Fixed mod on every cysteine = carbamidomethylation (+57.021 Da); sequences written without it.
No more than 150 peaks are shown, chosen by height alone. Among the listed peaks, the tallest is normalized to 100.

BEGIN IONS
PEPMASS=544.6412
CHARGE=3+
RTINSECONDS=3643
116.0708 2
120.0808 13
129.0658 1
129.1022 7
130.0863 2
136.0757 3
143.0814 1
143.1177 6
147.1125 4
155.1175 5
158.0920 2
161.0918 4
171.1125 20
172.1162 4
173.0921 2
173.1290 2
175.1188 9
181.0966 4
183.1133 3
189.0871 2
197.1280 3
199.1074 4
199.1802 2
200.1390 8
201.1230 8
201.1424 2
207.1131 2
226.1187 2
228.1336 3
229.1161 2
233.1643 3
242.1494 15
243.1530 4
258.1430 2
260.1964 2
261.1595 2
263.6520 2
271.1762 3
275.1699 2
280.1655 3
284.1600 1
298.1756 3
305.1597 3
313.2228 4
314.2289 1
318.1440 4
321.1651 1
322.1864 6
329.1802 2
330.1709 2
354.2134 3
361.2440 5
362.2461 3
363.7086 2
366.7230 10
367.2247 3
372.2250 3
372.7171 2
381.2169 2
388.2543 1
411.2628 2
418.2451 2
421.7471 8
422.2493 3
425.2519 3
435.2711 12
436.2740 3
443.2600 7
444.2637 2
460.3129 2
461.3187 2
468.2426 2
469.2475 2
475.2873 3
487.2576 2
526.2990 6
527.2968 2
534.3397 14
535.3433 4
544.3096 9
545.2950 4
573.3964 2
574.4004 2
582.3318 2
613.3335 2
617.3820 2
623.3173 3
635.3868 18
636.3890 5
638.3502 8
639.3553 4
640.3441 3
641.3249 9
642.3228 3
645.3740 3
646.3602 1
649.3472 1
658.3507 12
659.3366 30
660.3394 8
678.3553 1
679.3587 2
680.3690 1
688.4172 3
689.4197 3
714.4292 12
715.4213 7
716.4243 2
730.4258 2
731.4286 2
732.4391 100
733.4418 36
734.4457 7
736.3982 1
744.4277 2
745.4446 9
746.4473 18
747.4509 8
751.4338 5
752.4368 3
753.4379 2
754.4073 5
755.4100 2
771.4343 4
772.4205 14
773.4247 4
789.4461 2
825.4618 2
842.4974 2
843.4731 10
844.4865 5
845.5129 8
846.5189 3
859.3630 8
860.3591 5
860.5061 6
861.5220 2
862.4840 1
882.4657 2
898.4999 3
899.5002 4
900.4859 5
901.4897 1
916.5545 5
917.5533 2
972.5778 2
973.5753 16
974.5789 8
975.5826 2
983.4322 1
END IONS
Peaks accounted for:
mz,ion
120.08,imm F
143.08,int(AA)
158.09,y1-NH3
171.11,int(PT-CO)
172.12,int(PT-CO) 13C
173.09,int(AT)
173.13,int(TV-CO)
175.12,y1
181.10,int(PT-H2O)
183.11,b2-NH3
199.11,int(PT)
200.14,b2
201.12,int(TV)
201.14,b2 13C
226.12,int(QP)
229.12,int(N[+0.9840]L)
233.16,int(LF-CO)
242.15,int(LQ)
243.15,int(LQ) 13C
261.16,int(LF)
263.65,b6-H2O(2+)
271.18,b3
280.17,int(PTV-H2O)
298.18,int(PTV)
305.16,y2-NH3
321.17,b7-H2O(2+)
322.19,y2
330.17,b7(2+)
354.21,b4-H2O
366.72,y6(2+)
367.22,y6(2+) 13C
372.23,b4
411.26,int(PTVL)
418.25,y3-NH3
421.75,y7-H2O(2+)
422.25,y7-H2O(2+) 13C
425.25,b5-H2O
435.27,y3
436.27,y3 13C
443.26,b5
444.26,b5 13C
526.30,b6-H2O
534.34,y4
535.34,y4 13C
617.38,y5-H2O
635.39,y5
636.39,y5 13C
641.32,b7-H2O
642.32,b7-H2O 13C
659.34,b7
660.34,b7 13C
714.43,y6-H2O
732.44,y6
733.44,y6 13C
734.45,y6 13C2
744.43,a8
754.41,b8-H2O
755.41,b8-H2O 13C
772.42,b8
773.42,b8 13C
843.47,y7-NH3
860.51,y7
882.47,b9-H2O
900.49,b9
901.49,b9 13C
973.58,y8
974.58,y8 13C
975.58,y8 13C2
Sequences that fit:
- KAATATN[+0.9840]LQPTVLFR: 0.98
Mods: deamidation on N7
Formula: C73H122N20O22
Explained intensity: 65%
Bond coverage: 12 of 14
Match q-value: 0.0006
From protein: Putative immunoreactive 43 kDa antigen PG32 (PBR_2501, D8DZE1)
Protein positions: 265-279
Taxon: Segatella baroniae
Neutral mass: 1630.902 Da
Residues whose order the peaks leave open: K1-A2, T6-N7

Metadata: The sample derives from Segatella baroniae B14. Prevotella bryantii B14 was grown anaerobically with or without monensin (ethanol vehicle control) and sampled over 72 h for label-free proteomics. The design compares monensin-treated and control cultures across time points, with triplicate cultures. The sample: strain: B14; material: cells; medium: M2-B. Digestion: trypsin. Run on Q Exactive HF, fragmented with HCD.